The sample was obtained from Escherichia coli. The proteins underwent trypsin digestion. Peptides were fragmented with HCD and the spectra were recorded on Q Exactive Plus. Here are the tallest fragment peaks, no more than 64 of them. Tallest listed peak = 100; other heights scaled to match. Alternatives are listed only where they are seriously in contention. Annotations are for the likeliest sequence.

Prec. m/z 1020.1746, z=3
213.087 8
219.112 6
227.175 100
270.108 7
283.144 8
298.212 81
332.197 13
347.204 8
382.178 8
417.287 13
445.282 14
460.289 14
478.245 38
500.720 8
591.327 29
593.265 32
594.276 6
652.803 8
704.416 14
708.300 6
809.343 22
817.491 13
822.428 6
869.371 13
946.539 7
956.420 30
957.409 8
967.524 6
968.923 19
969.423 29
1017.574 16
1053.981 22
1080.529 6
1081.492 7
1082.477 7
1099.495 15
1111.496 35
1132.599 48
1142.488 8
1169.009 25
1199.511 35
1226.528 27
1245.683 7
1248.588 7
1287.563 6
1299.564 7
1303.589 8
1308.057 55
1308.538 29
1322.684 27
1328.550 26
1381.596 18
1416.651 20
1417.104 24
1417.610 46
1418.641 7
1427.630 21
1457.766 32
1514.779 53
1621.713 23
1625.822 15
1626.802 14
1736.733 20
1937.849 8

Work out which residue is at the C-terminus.
Arginine (R).

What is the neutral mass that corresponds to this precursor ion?
In daltons, 3057.502, from (m/z − 1.00728) × 3.

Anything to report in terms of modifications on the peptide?
Yes (carbamidomethylation on C7).

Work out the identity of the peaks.
347.204 = y3 +TAR; 460.289 = y4 +L; 591.327 = y5 +M; 704.416 = y6 +I; 817.491 = y7 +L; 946.539 = y8 +E; 1017.574 = y9 +A; 1132.599 = y10 +D; 1245.683 = y11 +I; 1457.766 = y13 +PD; 1514.779 = y14 +G; 500.720 = b8++; 1099.495 = b9 +V; 1303.589 = b11 +FG; 1416.651 = b12 +L; 1625.822 = y15-NH3; 1081.492 = b9-H2O; 1082.477 = b9-NH3; 270.108 = int GPD

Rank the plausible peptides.
QFHQLGC[Carbamidomethyl]EVFGLQGPDIDAELIMLTAR
Conf.: 99%
Other possibilities: none in contention

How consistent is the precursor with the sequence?
The m/z should be 1020.1757 in theory, so the error is -1.1 ppm.

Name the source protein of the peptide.
Histidine--tRNA ligase (hisS, P60908), residues 124 to 150.